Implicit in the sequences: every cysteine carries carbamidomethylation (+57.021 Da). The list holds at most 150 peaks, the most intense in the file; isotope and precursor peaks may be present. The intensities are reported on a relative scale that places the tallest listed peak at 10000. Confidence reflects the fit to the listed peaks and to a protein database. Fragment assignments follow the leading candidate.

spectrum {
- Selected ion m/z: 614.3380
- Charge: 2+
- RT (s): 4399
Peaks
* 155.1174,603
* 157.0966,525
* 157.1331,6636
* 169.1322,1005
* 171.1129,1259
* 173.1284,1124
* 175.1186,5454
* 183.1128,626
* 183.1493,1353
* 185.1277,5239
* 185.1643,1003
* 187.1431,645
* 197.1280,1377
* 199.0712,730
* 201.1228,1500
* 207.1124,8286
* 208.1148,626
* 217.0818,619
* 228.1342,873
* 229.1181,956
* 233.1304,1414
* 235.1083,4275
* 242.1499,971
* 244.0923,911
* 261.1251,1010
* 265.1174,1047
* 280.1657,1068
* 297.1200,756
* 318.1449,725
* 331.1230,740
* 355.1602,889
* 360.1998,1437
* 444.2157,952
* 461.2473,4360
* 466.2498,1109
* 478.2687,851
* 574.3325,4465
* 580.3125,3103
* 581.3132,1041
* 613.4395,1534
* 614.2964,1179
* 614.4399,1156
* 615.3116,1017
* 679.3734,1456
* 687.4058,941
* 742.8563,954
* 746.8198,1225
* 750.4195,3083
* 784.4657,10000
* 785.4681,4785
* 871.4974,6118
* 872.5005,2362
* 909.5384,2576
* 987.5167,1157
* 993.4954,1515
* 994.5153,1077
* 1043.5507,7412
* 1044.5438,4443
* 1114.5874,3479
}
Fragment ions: -
Assignment: no confident match
Observed mass: 1226.661 Da

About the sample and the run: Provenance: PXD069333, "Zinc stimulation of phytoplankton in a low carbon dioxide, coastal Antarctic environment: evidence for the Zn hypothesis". Shipboard incubation experiments with natural coastal Antarctic phytoplankton communities tested whether zinc, iron and vitamin B12 limit growth. Seawater was amended with iron, zinc, B12, combinations, or the iron chelator desferrioxamine B, and the biomass was analysed by metaproteomics to detect zinc and iron stress proteins. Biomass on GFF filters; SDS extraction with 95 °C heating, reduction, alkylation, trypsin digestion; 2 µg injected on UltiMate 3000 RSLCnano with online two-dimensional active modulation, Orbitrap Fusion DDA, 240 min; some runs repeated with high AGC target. The digest was prepared with trypsin. These spectra were measured on Orbitrap Fusion.